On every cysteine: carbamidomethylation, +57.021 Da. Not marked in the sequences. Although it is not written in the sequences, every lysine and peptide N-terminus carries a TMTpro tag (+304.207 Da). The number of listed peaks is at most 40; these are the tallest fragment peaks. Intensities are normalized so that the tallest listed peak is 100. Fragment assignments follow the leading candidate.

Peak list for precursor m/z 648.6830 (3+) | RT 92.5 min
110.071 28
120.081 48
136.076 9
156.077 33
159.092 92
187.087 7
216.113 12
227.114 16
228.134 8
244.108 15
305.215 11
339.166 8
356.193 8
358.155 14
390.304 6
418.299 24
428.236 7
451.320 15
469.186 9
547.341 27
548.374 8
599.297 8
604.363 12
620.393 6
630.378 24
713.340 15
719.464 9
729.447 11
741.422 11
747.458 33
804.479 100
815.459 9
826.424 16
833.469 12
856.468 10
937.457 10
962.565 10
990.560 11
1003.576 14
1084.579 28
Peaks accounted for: y1 +H (156.077), y2 +A (227.114), y3 +M (358.155), y5 +LQ (599.297), y6 +N (713.340), y7 +L (826.424), b1 +L (418.299), b2 +E (547.341), b4 +TV (747.458), b5 +G (804.479), b6 +W (990.560), y4-NH3 (469.186), y8-NH3 (937.457), b3-H2O (630.378), b4-H2O (729.447), a1 (390.304), a3 (620.393), a4 (719.464), a6 (962.565), int(GW-CO) (216.113), int(LN) (228.134), int(GW) (244.108), int(QLN) (356.193), imm(H) (110.071), imm(W) (159.092), whole tag (305.215)
Call: LETVGWQLNLQMAH - 0.99
Modified residues: only the fixed ones; Elemental formula: C81[13C]7H139N21[15N]2O24S; Monoisotopic mass: 1943.0260 Da; Mass error: +0.6 ppm; Backbone bonds with an ion: 11 of 13; Source protein: COMM domain containing 10 (Commd10, Q68FS9); Location: 134-147; Order taken from the database: T3-V4, L10-Q11

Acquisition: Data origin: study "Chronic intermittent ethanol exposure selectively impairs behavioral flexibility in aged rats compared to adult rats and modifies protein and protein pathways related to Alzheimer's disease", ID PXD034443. The sample was taken from Rattus norvegicus. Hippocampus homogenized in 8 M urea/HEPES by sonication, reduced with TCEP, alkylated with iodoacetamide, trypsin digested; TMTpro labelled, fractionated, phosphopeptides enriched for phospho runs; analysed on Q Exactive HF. Protein cleavage by trypsin. These spectra were measured on Q Exactive HF.